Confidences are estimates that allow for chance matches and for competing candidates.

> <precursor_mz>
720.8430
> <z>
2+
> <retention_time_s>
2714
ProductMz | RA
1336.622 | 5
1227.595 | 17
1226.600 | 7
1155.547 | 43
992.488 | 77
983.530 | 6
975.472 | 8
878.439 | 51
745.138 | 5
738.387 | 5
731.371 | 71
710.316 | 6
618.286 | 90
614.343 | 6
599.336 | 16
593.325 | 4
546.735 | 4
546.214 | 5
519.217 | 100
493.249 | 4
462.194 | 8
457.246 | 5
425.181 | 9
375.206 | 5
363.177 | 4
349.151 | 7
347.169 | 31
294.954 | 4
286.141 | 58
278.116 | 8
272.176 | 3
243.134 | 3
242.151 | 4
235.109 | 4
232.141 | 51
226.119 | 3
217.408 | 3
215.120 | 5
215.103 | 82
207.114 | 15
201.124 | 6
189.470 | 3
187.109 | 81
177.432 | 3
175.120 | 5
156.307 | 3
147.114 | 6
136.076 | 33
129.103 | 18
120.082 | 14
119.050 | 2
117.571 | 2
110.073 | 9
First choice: DVAYNFLVGDDGR, very strong, 99%
Modified residues: none; Formula: C63H93N17O22; Calculated mass: 1439.6681 Da; Error: +2.3 ppm; Share of listed intensity explained: 82%; Observed mass: 1439.671 Da; Order not fixed by the main ion series: D1-V2
Assignments:
519.217: y(5)
618.286: y(6)
215.103: b(2)
187.109: a(2)
992.488: y(9)
731.371: y(7)
286.141: b(3)
878.439: y(8)
232.141: y(2)
1155.547: y(10)
136.076: Y immonium
347.169: y(3)
207.114: internal AY-CO
120.082: F immonium
425.181: internal YNF
278.116: internal YN
462.194: y(4)
349.151: internal AYN
710.316: b(6)
375.206: internal NFL
175.120: y(1)
235.109: internal AY

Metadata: The sample analysed here came from Homo sapiens. MS2 fragmentation method: HCD.